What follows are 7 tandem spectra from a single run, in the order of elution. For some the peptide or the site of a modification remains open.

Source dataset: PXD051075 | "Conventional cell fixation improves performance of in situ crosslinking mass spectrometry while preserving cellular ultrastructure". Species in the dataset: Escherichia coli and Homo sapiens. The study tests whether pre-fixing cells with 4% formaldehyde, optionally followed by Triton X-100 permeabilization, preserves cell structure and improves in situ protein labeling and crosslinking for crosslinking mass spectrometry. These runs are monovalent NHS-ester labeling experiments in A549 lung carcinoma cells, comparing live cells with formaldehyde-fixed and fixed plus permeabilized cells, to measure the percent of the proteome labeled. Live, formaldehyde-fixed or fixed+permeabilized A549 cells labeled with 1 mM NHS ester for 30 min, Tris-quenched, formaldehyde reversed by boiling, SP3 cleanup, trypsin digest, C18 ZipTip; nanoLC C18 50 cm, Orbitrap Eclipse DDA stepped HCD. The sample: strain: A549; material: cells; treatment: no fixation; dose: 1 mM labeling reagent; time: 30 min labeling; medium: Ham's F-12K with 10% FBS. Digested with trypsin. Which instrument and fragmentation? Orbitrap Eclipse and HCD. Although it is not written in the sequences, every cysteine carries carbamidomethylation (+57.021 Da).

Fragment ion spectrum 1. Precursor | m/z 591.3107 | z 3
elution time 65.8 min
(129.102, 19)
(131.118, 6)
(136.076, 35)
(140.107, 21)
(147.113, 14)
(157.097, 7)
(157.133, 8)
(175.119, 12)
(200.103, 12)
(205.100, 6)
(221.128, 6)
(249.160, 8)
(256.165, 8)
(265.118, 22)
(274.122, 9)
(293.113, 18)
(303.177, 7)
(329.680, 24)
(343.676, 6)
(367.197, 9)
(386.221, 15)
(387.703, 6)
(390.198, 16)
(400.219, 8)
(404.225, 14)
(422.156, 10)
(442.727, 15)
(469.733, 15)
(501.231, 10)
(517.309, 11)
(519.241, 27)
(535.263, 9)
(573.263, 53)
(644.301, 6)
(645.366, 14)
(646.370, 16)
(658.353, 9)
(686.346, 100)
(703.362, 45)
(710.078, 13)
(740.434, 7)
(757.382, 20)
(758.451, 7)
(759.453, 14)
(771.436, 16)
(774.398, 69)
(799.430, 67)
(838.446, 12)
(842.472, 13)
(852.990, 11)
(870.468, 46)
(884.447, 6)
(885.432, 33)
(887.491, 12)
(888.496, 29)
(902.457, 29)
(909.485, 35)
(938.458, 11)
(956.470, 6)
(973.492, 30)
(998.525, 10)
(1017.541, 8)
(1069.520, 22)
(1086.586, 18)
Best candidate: ASREEILAQAK(prop)ENEK
Estimated confidence: very likely, 90%
Measured neutral mass: 1770.910 Da | Order not fixed by the main ion series: A1-E5, N13-E14
Identified fragments: 129.10 (y1-H2O), 147.11 (y1), 200.10 (internal AQ), 256.17 (internal AK(prop)), 343.68 (b6++), 387.70 (y6++), 390.20 (y3), 400.22 (b7++), 442.73 (y7-H2O++), 501.23 (y4-H2O), 519.24 (y4), 573.26 (b5), 658.35 (a6), 686.35 (b6), 703.36 (y5), 771.44 (a7), 774.40 (y6), 799.43 (b7), 842.47 (a8), 870.47 (b8), 884.45 (y7-H2O), 885.43 (y7-NH3), 902.46 (y7), 956.47 (y8-NH3), 973.49 (y8), 998.53 (b9), 1086.59 (y9)

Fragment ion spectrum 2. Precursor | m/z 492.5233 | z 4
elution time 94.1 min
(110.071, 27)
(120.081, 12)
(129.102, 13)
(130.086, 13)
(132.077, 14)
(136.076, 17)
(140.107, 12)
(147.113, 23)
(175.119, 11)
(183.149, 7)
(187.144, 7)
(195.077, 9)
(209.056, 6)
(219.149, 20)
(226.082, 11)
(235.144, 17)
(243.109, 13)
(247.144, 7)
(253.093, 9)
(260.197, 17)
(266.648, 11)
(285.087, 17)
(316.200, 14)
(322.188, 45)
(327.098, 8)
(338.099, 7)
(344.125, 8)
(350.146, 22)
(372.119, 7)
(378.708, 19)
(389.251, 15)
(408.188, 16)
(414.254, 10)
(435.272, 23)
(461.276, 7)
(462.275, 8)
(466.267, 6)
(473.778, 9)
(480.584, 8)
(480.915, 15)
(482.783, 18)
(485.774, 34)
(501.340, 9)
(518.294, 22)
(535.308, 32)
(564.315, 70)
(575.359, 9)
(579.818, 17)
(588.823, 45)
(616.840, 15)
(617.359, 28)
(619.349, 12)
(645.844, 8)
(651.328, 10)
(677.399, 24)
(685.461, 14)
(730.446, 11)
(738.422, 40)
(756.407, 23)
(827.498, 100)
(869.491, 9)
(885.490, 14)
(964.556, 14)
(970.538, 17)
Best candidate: K(prop)HLEINPDHPIVETLR
Estimated confidence: very likely, 90%
Measured neutral mass: 1966.064 Da | Order not fixed by the main ion series: K1-H2, P7-D8, T14-L15
Identified fragments: 110.07 (imm. H), 175.12 (y1), 253.09 (internal DH), 322.19 (b2), 350.15 (internal PDH), 389.25 (y3), 414.25 (y7++), 435.27 (b3), 473.78 (y8-H2O++), 482.78 (y8++), 518.29 (y4), 564.32 (b4), 579.82 (y10-H2O++), 588.82 (y10++), 617.36 (y5), 645.84 (y11++), 677.40 (b5), 730.45 (y6), 827.50 (y7), 964.56 (y8)

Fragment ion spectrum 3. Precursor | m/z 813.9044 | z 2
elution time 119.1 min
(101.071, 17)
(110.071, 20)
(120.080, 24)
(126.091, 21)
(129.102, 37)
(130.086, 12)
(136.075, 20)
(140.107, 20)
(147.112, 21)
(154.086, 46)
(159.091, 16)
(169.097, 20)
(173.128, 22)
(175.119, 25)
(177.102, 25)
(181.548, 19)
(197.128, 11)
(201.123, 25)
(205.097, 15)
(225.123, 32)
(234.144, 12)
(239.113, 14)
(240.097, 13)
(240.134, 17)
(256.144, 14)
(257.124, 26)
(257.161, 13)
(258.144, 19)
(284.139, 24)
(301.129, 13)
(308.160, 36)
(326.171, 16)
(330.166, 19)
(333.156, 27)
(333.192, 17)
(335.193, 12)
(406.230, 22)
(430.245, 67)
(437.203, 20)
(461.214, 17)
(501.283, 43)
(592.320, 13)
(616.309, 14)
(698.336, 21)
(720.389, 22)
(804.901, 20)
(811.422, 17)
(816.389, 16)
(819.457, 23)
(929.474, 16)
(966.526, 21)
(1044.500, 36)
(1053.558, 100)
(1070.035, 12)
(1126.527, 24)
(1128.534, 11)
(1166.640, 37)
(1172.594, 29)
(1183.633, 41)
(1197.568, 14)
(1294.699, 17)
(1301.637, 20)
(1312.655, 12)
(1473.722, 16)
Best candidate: (fo)-PVTEKDLAEDAPWK
Estimated confidence: very likely, 85%
Measured neutral mass: 1625.794 Da | Order not fixed by the main ion series: P1-V2, A8-E9
Identified fragments: 129.10 (y1-H2O), 130.09 (y1-NH3), 147.11 (y1), 159.09 (imm. W), 197.13 (a2), 225.12 (b2), 308.16 (b3-H2O), 326.17 (b3), 330.17 (internal VTE), 333.19 (y2), 430.25 (y3), 437.20 (b4-H2O), 501.28 (y4), 616.31 (y5), 698.34 (b6), 804.90 (precursor-H2O++), 811.42 (b7), 816.39 (y7), 929.47 (y8), 1044.50 (y9), 1126.53 (b10), 1172.59 (y10), 1197.57 (b11), 1301.64 (y11)

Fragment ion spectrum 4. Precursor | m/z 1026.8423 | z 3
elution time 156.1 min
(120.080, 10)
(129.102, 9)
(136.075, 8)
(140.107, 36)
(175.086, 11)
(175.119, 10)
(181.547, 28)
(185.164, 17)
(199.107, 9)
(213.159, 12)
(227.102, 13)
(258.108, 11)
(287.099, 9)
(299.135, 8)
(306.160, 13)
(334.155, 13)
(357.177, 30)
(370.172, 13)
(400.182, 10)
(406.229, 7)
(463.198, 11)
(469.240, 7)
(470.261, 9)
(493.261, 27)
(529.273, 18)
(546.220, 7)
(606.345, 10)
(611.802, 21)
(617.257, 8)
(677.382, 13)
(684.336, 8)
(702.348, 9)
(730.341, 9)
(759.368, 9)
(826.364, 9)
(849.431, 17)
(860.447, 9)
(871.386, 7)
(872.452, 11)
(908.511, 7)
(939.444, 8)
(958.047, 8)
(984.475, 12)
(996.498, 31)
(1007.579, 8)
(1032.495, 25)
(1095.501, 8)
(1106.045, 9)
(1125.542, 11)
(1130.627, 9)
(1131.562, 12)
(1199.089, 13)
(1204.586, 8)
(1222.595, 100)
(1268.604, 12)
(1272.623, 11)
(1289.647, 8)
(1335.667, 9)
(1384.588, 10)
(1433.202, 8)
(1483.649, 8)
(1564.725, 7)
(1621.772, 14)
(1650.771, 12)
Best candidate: VLGEAMTGISQNAK(prop)N(deam)GNLPEFGDAISTASK with an M+1 precursor
Estimated confidence: likely, 80%
Close rivals: VLGEAMTGISQNAK(prop)NGN(deam)LPEFGDAISTASK with an M+1 precursor - long shot, 10%
Measured neutral mass: 3077.505 Da (M+1 peak)
Identified fragments (top candidate): 120.08 (imm. F), 129.10 (y1-H2O), 185.16 (a2), 199.11 (internal PE-CO), 213.16 (b2), 227.10 (internal PE), 258.11 (internal GEA), 287.10 (internal N(deam)GN), 357.18 (internal K(prop)N(deam)G), 400.18 (internal N(deam)GNL), 406.23 (y4), 470.26 (b5), 493.26 (y5), 546.22 (internal PEFGD), 606.35 (y6), 611.80 (y12++), 617.26 (internal PEFGDA), 677.38 (y7), 684.34 (b7-H2O), 702.35 (b7), 759.37 (b8), 849.43 (y9), 872.45 (b9), 996.50 (y10), 1106.05 (b21-H2O++), 1125.54 (y11), 1204.59 (y12-H2O), 1222.60 (y12), 1272.62 (b13), 1335.67 (y13), 1621.77 (y16)

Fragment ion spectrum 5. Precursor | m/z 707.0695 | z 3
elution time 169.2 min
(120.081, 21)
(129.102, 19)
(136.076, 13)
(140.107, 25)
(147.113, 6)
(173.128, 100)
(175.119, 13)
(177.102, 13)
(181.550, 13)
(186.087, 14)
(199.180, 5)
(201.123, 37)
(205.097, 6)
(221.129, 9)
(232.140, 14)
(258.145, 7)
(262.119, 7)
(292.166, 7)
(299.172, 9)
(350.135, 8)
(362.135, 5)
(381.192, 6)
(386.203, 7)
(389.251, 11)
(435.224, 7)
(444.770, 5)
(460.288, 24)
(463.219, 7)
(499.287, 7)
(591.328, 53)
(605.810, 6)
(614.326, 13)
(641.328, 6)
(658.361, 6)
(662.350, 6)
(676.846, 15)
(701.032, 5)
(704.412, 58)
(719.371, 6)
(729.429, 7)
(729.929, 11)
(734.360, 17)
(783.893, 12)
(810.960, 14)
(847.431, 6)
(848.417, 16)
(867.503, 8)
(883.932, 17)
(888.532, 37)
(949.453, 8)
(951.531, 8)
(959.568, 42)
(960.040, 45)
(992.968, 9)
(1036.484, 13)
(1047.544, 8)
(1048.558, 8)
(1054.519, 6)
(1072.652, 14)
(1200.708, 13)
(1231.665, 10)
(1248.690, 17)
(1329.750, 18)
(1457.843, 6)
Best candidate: TVGQLYKEQLAK(prop)LMATLR
Estimated confidence: very likely, 90%
Measured neutral mass: 2118.187 Da | Order not fixed by the main ion series: T1-V2, T16-L17
Identified fragments: 136.08 (imm. Y), 173.13 (a2), 175.12 (y1), 186.09 (internal GQ), 201.12 (b2), 258.15 (b3), 292.17 (internal YK), 299.17 (internal GQL), 386.20 (b4), 389.25 (y3), 444.77 (y7++), 460.29 (y4), 499.29 (b5), 591.33 (y5), 662.35 (b6), 704.41 (y6), 729.43 (y12++), 729.93 (y12++ isotope), 810.96 (y13++), 867.50 (y14++), 888.53 (y7), 951.53 (y16-NH3++), 959.57 (y8), 960.04 (y16++), 1047.54 (b9), 1072.65 (y9), 1200.71 (y10), 1231.67 (b11), 1329.75 (y11), 1457.84 (y12)

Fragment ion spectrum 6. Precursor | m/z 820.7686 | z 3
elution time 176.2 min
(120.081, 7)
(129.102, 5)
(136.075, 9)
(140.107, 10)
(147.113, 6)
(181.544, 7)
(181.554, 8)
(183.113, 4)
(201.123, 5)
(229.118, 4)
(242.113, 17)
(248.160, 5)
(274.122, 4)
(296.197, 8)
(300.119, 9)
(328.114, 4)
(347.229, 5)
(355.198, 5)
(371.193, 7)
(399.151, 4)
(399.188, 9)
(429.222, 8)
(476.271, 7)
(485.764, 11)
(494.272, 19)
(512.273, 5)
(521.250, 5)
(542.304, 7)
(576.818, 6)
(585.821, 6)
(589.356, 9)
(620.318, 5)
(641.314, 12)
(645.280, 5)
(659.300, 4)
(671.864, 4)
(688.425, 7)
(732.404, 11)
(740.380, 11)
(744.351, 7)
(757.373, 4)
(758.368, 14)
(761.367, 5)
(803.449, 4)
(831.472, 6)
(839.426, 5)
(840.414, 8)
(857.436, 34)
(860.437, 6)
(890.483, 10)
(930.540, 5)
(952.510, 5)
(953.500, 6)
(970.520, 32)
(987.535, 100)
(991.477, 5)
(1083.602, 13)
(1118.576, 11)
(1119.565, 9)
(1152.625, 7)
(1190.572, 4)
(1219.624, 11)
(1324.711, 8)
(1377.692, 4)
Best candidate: LN(deam)SNTQVVLLSATMPSDVLEVTK
Estimated confidence: likely, 70%
Close rivals: LNSN(deam)TQVVLLSATMPSDVLEVTK - long shot, 25%
The site of the modification is ambiguous.
Measured neutral mass: 2459.284 Da
Identified fragments (top candidate): 129.10 (y1-H2O), 147.11 (y1), 201.12 (a2), 229.12 (b2), 248.16 (y2), 300.12 (internal PSD), 347.23 (y3), 399.19 (internal PSDV), 476.27 (y4), 494.27 (y9++), 512.27 (internal PSDVL), 589.36 (y5), 641.31 (internal PSDVLE), 659.30 (b6), 688.43 (y6), 758.37 (b7), 803.45 (y7), 839.43 (b8-H2O), 840.41 (b8-NH3), 857.44 (b8), 890.48 (y8), 952.51 (b9-H2O), 953.50 (b9-NH3), 970.52 (b9), 987.54 (y9), 1083.60 (b10), 1118.58 (y10), 1152.63 (b11-H2O), 1219.62 (y11), 1324.71 (b13-H2O), 1377.69 (y13)

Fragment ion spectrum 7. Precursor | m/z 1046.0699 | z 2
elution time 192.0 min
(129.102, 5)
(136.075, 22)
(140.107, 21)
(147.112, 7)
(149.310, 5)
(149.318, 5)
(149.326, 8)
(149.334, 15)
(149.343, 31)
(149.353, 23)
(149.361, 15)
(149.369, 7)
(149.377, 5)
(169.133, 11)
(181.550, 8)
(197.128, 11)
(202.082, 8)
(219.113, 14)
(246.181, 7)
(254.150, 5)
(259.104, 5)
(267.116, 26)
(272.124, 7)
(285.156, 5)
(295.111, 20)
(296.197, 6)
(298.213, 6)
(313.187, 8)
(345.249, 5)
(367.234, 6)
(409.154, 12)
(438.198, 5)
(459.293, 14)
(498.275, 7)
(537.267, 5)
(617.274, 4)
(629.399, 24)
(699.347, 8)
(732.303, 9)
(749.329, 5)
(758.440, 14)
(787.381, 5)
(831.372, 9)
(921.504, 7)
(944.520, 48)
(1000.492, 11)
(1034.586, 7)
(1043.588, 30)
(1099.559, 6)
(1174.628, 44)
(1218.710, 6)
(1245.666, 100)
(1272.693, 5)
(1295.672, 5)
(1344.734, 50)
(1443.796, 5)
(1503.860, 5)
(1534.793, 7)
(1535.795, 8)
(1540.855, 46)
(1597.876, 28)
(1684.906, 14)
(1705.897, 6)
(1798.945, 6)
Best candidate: STTLDAGNIK(prop)LAFNSLLEK
Estimated confidence: toss-up, 40%
Measured neutral mass: 2090.125 Da
Identified fragments: 129.10 (y1-H2O), 147.11 (y1), 272.12 (b3-H2O), 921.50 (y8), 1034.59 (y9), 1218.71 (y10), 1684.91 (b16-H2O), 1798.95 (b17-NH3)